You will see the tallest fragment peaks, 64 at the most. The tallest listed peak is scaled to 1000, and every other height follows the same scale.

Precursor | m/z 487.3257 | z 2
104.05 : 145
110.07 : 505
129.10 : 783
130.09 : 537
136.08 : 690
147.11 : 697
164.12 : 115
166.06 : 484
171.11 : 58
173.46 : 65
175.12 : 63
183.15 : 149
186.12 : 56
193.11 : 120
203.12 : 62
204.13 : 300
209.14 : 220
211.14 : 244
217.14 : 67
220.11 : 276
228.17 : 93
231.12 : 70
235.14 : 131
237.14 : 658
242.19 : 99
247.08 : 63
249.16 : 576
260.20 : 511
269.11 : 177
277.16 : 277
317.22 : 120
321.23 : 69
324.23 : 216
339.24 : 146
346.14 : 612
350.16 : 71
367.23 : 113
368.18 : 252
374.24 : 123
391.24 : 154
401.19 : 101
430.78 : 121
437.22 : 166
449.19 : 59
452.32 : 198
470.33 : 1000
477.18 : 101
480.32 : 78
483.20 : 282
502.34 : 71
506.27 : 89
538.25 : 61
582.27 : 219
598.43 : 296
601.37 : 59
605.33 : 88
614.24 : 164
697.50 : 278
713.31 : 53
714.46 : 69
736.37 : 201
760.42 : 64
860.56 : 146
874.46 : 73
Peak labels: y1 +K 147.11, y2 +L 260.20, y4 +PI 470.33, y5 +K 598.43, y6 +V 697.50, y7 +Y 860.56, y7^2+ 430.78, b2 +IY 277.16, b5 +VKP 601.37, b6 +I 714.46, y1-18 129.10, y1-17 130.09, y2-18 242.19, y4-18 452.32, a2 249.16, PIL internal 324.23, KPI internal 339.24, imm. Y 136.08
Suggested sequence: IYVKPILK
Estimated confidence: 99%
Competing matches: none found
PTMs: none; Chemical formula: C49H84N10O10; Share of listed intensity explained: 47%; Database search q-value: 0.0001; Protein: Phosphoribosylformylglycinamidine cyclo-ligase (purM, Q8REV3); Residues: 224-231; Order not fixed by the main ion series: none
Probable co-eluting peptide: VHMVDMIK (2+, m/z 486.75): b2 237.14, b3 368.18, y3 391.24, y4 506.27, b5 582.27, y5 605.33, b6 713.31, y6 736.37

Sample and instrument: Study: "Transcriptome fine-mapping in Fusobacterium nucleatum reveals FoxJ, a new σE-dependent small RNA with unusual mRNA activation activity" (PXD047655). Organism(s): Fusobacterium nucleatum subsp. nucleatum ATCC 23726. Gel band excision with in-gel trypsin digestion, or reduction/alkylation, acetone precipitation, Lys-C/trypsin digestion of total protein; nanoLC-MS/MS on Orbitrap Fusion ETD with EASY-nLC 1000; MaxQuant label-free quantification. Recorded for this sample: strain: ATCC 23726; material: cells; genome: NZ_CP028109.1. enzyme=trypsin. MS/MS on Orbitrap Fusion, fragmentation by HCD.